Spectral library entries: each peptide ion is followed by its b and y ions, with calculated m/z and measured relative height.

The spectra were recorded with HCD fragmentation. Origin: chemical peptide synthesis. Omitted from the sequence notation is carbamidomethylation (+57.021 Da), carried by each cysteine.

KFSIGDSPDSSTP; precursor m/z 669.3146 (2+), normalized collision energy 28
116.071 (1.000) (y1) / 217.118 (0.177) (y2) / 276.171 (0.037) (b2) / 304.150 (0.004) (y3) / 363.203 (0.030) (b3) / 368.187 (0.004) (b7++) / 416.714 (0.008) (b8++) / 474.227 (0.064) (b9++) /
476.287 (0.076) (b4) / 517.743 (0.054) (b10++) / 533.308 (0.015) (b5) / 561.259 (0.016) (b11++) / 611.783 (0.011) (b12++) / 648.335 (0.112) (b6) / 690.294 (0.008) (y7) / 735.367 (0.134) (b7) /
832.420 (0.010) (b8) / 947.447 (0.117) (b9) / 975.427 (0.007) (y10) / 1034.479 (0.111) (b10) / 1121.511 (0.110) (b11) / 1222.559 (0.261) (b12)

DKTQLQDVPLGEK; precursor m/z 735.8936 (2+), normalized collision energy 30
147.113 (0.125) (y1) / 244.129 (0.301) (b2) / 276.155 (0.049) (y2) / 333.177 (0.237) (y3) / 345.177 (0.146) (b3) / 446.261 (0.049) (y4) / 473.235 (0.086) (b4) / 499.779 (0.011) (y9++) /
543.314 (1.000) (y5) / 586.320 (0.096) (b5) / 614.333 (0.013) (y11++) / 642.382 (0.315) (y6) / 678.380 (0.158) (y12++) / 714.378 (0.071) (b6) / 757.409 (0.220) (y7) / 829.405 (0.144) (b7) /
885.468 (0.370) (y8) / 928.473 (0.202) (b8) / 998.552 (0.413) (y9) / 1126.610 (0.189) (y10) / 1138.610 (0.031) (b10) / 1195.632 (0.011) (b11) / 1227.658 (0.347) (y11) / 1324.674 (0.039) (b12)

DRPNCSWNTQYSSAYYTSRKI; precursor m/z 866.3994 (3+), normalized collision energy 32
260.197 (0.155) (y2) / 272.135 (0.382) (b2) / 465.756 (0.211) (y7++) / 483.231 (0.143) (b4) / 503.330 (0.151) (y4) / 515.712 (0.181) (b8++) / 566.235 (0.818) (b9++) / 588.306 (0.201) (y10++) /
604.378 (0.715) (y5) / 630.265 (0.172) (b10++) / 643.262 (0.197) (b5) / 711.796 (0.204) (b11++) / 730.294 (0.523) (b6) / 767.441 (0.957) (y6) / 916.373 (0.726) (b7) / 930.504 (0.948) (y7) /
1001.541 (0.560) (y8) / 1030.416 (0.435) (b8) / 1088.573 (0.567) (y9) / 1131.464 (0.250) (b9) / 1175.605 (1.000) (y10) / 1259.522 (0.485) (b10) / 1338.669 (0.363) (y11)

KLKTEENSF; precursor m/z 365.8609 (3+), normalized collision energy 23
166.086 (1.000) (y1) / 242.186 (0.097) (b2) / 253.118 (0.164) (y2) / 365.211 (0.290) (b6++) / 422.232 (0.274) (b7++) / 465.748 (0.441) (b8++) / 600.372 (0.040) (b5) / 729.414 (0.060) (b6)

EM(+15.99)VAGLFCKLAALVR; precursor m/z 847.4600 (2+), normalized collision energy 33
175.119 (0.381) (y1) / 274.187 (0.093) (y2) / 277.085 (0.606) (b2) / 376.154 (0.283) (b3) / 387.271 (0.151) (y3) / 447.191 (0.085) (b4) / 458.309 (0.204) (y4) / 465.781 (0.074) (y8++) /
504.212 (0.077) (b5) / 529.346 (0.373) (y5) / 539.315 (0.077) (y9++) / 595.858 (0.069) (y10++) / 617.296 (0.092) (b6) / 624.368 (0.220) (y11++) / 642.430 (0.373) (y6) / 659.887 (0.312) (y12++) /
709.421 (0.334) (y13++) / 770.525 (0.231) (y7) / 782.939 (0.087) (y14++) / 930.555 (0.599) (y8) / 1077.624 (1.000) (y9) / 1165.574 (0.037) (b10) / 1190.708 (0.211) (y10) / 1247.729 (0.884) (y11) /
1318.766 (0.578) (y12) / 1417.835 (0.232) (y13)

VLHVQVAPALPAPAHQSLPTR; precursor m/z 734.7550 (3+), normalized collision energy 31
175.119 (0.092) (y1) / 350.219 (0.450) (b3) / 373.219 (0.085) (y3) / 374.229 (0.054) (b7++) / 419.730 (0.208) (y7++) / 422.756 (0.118) (b8++) / 449.287 (0.131) (b4) / 486.303 (0.027) (y4) /
503.775 (0.590) (y9++) / 539.294 (0.115) (y10++) / 573.336 (0.107) (y5) / 577.346 (0.198) (b5) / 587.820 (0.539) (y11++) / 644.362 (0.079) (y12++) / 676.414 (0.185) (b6) / 701.394 (0.169) (y6) /
728.407 (0.242) (y14++) / 747.451 (0.369) (b7) / 763.926 (0.188) (y15++) / 838.453 (0.155) (y7) / 909.490 (0.037) (y8) / 915.541 (0.295) (b9) / 1006.543 (0.639) (y9) / 1028.625 (0.267) (b10) /
1077.580 (0.142) (y10) / 1174.633 (1.000) (y11) / 1287.717 (0.031) (y12) / 1455.807 (0.086) (y14)

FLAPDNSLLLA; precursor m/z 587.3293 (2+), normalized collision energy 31
203.139 (1.000) (y2) / 261.160 (0.594) (b2) / 332.197 (0.139) (b3) / 745.352 (0.500) (b7) / 858.436 (0.717) (b8) / 971.520 (0.352) (b9)

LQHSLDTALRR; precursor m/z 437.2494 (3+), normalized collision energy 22
175.119 (0.020) (y1) / 242.150 (0.135) (b2) / 308.698 (0.176) (y5++) / 379.209 (0.068) (b3) / 422.754 (0.021) (y7++) / 466.270 (0.159) (y8++) / 534.799 (1.000) (y9++) / 568.315 (0.011) (b10++) /
598.828 (0.099) (y10++) / 616.389 (0.008) (y5) / 694.352 (0.051) (b6)

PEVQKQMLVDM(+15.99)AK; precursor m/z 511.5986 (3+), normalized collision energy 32
147.113 (0.375) (y1) / 218.150 (0.116) (y2) / 227.103 (0.861) (b2) / 326.171 (0.386) (b3) / 346.686 (0.341) (y6++) / 355.695 (0.178) (b6++) / 365.185 (0.229) (y3) / 421.215 (0.124) (b7++) /
454.230 (0.328) (b4) / 480.212 (0.596) (y4) / 540.283 (0.218) (y9++) / 579.281 (1.000) (y5) / 582.325 (0.317) (b5) / 584.805 (0.092) (b10++) / 653.846 (0.324) (y11++) / 692.365 (0.862) (y6) /
710.383 (0.207) (b6) / 718.368 (0.276) (y12++) / 823.405 (0.674) (y7) / 841.424 (0.082) (b7) / 951.464 (0.254) (y8) / 1079.559 (0.143) (y9)